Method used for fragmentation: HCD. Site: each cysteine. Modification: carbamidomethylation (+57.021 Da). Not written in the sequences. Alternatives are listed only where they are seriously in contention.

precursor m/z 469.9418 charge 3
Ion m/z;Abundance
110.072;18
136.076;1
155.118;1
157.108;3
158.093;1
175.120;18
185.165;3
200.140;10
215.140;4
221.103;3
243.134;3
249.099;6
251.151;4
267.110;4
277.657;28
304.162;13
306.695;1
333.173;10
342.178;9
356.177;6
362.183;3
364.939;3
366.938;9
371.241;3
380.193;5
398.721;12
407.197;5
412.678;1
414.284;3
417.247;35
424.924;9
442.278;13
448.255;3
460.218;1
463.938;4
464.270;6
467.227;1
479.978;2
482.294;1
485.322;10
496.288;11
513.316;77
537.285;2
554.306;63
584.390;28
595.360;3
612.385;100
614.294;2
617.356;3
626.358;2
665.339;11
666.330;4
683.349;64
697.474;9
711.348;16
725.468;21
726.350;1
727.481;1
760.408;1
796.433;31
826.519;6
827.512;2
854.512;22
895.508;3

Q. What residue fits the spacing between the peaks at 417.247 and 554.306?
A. That is a gap of 137.059, so it matches histidine (H) (residue mass 137.059).

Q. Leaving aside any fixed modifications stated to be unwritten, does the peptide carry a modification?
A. No modifications to list.

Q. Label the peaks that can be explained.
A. y1 +R 175.12; y2 +E 304.16; y3 +L 417.25; y4 +H 554.31; y4++ 277.66; y5 +E 683.35; y5++ 342.18; y6 +I 796.43; y6++ 398.72; y7 +V 895.51; y7++ 448.26; y11++ 626.36; b3 +RIT 371.24; b4 +A 442.28; b5 +A 513.32; b6 +V 612.39; b6++ 306.70; b7 +I 725.47; b8 +E 854.51; b9++ +H 496.29; b11++ +LE 617.36; y1-H2O 157.11; y1-NH3 158.09; y4-NH3 537.29; y5-H2O 665.34; y5-H2O++ 333.17; b6-NH3 595.36; a4 414.28; a5 485.32; a6 584.39; a7 697.47; a8 826.52; parent-H2O+++ 463.94; parent-NH3+++ 464.27; int IT 215.14; int IE 243.13; int EH-H2O 249.10; int HL 251.15; int EH 267.11; int IEH-H2O 362.18; int IEH 380.19; H immonium 110.07

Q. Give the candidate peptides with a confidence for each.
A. RITAAVIEHLER
Confidence in the match: 0.99

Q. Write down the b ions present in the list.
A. b3, b4, b5, b6, b7, b8, b9 and b11.

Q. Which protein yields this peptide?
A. Glutamyl-tRNA(Gln) amidotransferase subunit C, mitochondrial (GATC, O43716), residues 31 to 42.

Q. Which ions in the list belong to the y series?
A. y1, y2, y3, y4, y5, y6, y7 and y11.

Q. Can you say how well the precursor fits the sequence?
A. By calculation the m/z is 469.9404, which means an error of +3.0 ppm.